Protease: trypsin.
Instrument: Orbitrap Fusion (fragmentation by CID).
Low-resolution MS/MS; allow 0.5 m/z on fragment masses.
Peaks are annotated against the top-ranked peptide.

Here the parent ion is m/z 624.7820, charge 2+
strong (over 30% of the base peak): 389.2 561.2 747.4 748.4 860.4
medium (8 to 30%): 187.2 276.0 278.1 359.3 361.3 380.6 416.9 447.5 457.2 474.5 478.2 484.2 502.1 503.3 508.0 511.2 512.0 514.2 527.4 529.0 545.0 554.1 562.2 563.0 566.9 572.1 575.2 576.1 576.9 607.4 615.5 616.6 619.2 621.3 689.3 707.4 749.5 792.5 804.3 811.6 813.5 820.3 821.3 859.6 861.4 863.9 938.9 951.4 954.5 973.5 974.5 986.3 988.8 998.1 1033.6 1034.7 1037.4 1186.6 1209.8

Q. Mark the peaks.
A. 359.3 = y3, 561.2 = y5, 747.4 = y6, 860.4 = y7, 973.5 = y8, 545.0 = y9++, 276.0 = b2, 389.2 = b3, 457.2 = y4-NH3, 484.2 = b4-H2O, 562.2 = y5 M+1, 748.4 = y6 M+1

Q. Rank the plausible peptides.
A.
1) C[Carbamidomethyl]DLLWSDPDK | near certain, 99%